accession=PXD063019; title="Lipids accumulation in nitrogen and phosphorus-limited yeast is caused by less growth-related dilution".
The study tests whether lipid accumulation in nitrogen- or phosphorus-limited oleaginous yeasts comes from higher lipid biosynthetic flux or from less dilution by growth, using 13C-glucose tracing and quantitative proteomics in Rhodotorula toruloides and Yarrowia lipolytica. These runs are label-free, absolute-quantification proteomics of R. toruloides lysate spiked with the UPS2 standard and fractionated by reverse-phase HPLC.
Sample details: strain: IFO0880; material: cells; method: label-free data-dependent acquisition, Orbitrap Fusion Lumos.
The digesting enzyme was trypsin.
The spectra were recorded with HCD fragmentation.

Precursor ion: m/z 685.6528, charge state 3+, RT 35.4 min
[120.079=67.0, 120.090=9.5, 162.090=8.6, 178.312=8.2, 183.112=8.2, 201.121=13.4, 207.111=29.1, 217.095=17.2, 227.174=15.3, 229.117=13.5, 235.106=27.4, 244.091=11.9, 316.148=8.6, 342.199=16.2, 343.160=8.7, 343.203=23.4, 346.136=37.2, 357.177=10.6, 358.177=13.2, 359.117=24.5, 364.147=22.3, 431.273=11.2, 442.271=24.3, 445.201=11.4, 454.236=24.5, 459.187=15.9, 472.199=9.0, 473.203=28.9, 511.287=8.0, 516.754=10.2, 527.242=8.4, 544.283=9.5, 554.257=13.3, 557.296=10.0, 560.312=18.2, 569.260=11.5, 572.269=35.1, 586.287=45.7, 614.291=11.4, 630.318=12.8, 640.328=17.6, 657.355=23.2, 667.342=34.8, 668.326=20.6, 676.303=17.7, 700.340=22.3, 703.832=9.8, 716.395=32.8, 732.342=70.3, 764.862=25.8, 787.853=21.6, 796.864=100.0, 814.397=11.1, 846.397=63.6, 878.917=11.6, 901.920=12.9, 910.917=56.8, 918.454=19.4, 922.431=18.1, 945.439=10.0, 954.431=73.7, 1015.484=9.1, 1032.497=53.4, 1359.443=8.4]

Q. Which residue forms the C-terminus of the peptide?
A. It is lysine (K).

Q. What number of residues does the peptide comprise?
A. 19 residues.

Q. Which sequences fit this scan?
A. {"FSEVEGM[Oxidation]NINSDGVEGARK": "99%"}

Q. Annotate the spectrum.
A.
y4+: 431.273
y5+ +E: 560.312
y7+ +GV: 716.395
y9+ +SD: 918.454
y10+ +N: 1032.497
y10++: 516.754
y12++ +NI: 630.318
y13++ +M[Oxidation]: 703.832
y14++ +G: 732.342
y15++ +E: 796.864
y16++ +V: 846.397
y17++ +E: 910.917
y18++ +S: 954.431
b2+ +FS: 235.106
b3+ +E: 364.147
y8-NH3+: 814.397
y14-CH4SO++: 700.340
y15-CH4SO++: 764.862
y15-H2O++: 787.853
y17-CH4SO++: 878.917
y17-H2O++: 901.920
y18-CH4SO++: 922.431
b2-H2O+: 217.095
b3-H2O+: 346.136
b4-H2O+: 445.201
a2+: 207.111
int EV-CO: 201.121
int EV: 229.117
int SEV: 316.148
int GVEG: 343.160
int VEGA: 357.177
immonium F: 120.079

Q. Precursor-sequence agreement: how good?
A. The expected m/z is 685.6531, making the error -0.4 ppm.

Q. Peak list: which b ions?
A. b2 and b3.

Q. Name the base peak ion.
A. At m/z 796.864: y15++, corresponding to the last 15 residues (EGMNINSDGVEGARK), charge 2+.

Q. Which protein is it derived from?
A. Ubiquitin-activating enzyme E1 1 (Rt10032_c19g6147, A0A511KP31, Rhodotorula toruloides), residues 214 to 232 (other genes whose proteins hold it: 2).